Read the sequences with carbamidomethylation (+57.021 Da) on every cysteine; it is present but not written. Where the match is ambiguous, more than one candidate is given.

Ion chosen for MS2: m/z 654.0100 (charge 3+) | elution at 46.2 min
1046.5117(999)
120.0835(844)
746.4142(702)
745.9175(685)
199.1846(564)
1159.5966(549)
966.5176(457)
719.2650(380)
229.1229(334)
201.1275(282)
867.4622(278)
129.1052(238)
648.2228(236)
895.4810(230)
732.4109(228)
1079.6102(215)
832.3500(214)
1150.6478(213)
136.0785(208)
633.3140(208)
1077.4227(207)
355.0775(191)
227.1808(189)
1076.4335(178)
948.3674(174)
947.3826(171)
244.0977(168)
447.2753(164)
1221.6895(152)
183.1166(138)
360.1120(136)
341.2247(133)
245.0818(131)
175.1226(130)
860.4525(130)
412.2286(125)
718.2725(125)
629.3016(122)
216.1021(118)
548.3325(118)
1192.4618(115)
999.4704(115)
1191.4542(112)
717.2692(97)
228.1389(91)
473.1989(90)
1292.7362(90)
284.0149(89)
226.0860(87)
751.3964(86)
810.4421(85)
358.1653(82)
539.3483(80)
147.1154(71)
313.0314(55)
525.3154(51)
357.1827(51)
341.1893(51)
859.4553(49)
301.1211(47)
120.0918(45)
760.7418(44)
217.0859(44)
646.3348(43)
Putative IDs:
#1 IINEPTAAAIAYGLDKGGQG via the M+1 peak: 35%
#2 IINEPTAAAIAYGLDKGGQ[Deamidated]G: 20%
Neutral mass: 1959.008 Da (M+1 peak)
What each peak is, taking the likeliest candidate: 136.0785: immonium Y, 341.2247: b3+, 357.1827: y8-H2O++, 646.3348: y14++, 810.4421: b8+

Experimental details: Origin (species): Homo sapiens. Fragmented using HCD.